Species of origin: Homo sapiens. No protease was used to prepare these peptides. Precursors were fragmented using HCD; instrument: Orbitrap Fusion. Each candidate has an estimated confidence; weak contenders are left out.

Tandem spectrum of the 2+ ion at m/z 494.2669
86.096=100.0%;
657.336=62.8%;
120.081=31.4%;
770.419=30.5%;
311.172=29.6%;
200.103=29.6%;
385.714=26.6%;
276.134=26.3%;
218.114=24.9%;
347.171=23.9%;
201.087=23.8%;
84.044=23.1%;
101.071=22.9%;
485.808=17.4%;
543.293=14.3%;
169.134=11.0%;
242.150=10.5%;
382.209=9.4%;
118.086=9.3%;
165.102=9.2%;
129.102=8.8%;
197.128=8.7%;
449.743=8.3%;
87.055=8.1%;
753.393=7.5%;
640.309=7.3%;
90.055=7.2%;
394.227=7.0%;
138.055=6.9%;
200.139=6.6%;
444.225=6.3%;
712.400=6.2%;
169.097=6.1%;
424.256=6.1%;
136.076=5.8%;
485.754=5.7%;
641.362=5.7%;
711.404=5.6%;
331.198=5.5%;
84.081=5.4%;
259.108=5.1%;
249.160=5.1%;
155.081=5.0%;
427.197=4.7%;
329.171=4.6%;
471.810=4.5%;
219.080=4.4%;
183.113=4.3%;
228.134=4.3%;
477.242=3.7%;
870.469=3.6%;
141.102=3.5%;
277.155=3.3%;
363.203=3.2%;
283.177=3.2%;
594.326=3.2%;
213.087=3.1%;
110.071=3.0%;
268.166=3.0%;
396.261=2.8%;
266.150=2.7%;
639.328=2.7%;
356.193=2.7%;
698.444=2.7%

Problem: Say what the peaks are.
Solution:
90.055  y1 +A
218.114  y2 +Q
331.198  y3 +I
641.362  y6 +PVN
712.400  y7 +A
276.134  b2 +FQ
347.171  b3 +A
444.225  b4 +P
543.293  b5 +V
657.336  b6 +N
770.419  b7 +I
200.103  y2-H2O
201.087  y2-NH3
259.108  b2-NH3
427.197  b4-NH3
639.328  b6-H2O
640.309  b6-NH3
753.393  b7-NH3
485.754  prec-NH3^2
141.102  int AP-CO
169.097  int AP
169.134  int PV-CO
197.128  int PV
200.139  int NI-CO
228.134  int NI
242.150  int IQ
268.166  int APV
311.172  int PVN
356.193  int NIQ
382.209  int APVN
424.256  int PVNI
84.044  Q-NH3 immonium
86.096  L/I immonium
87.055  N immonium
101.071  Q immonium
120.081  F immonium

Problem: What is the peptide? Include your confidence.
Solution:
#1 FQAPVNIQA | high

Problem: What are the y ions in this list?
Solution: y1, y2, y3, y6 and y7.

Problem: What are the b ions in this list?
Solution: b2, b3, b4, b5, b6 and b7.